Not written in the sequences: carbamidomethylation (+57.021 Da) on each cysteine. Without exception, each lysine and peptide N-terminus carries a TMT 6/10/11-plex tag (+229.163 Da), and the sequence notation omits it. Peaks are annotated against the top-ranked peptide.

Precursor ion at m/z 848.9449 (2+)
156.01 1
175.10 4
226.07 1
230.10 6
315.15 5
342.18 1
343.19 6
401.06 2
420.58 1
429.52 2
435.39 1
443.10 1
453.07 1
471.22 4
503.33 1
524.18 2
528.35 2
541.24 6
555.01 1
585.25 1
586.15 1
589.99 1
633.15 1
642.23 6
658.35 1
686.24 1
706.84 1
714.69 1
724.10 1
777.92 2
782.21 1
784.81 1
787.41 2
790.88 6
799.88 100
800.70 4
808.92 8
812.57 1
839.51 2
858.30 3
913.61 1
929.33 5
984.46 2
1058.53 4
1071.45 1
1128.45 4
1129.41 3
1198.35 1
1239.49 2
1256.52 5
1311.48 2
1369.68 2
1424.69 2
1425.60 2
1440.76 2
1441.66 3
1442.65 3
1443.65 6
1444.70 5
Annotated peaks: 175.10 is y1 +R | 343.19 is b1 +L | 471.22 is b2 +Q | 858.30 is b7 | 929.33 is b8 +A | 1058.53 is b9 +E | 541.24 is y5-H3PO4 | 984.46 is y10-H3PO4 | 1071.45 is y11-H3PO4 | 1128.45 is y12-H3PO4 | 1256.52 is y13-H3PO4 | 1424.69 is b13-H3PO4 | 315.15 is a1 | 799.88 is precursor-H3PO4 2+
First choice: LQGSATAAEAS(ph)LLR
Certainty: 0.99
Molecular formula: C66[13C]4H123N19[15N]O26P
Monoisotopic mass: 1695.8760 Da
Error: -0.4 ppm
Intensity explained: 60%
Cleavages seen: 6 of 13
Protein: Lck-interacting transmembrane adapter 1 (LIME1, Q9H400)
Location: 51-64
Organism: Homo sapiens
Stretches of unproven order: G3-A7, A10-L13

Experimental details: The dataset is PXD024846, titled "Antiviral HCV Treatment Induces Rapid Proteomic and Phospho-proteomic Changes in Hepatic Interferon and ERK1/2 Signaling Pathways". Species: Homo sapiens. Sample conditions: material: liver biopsy; clinical group: chronic hepatitis C virus infection; treatment: before and after direct-acting antiviral therapy mixed in TMT plex. Spectra from Orbitrap Fusion. Fragment masses are of low resolution, good to about 0.5 m/z.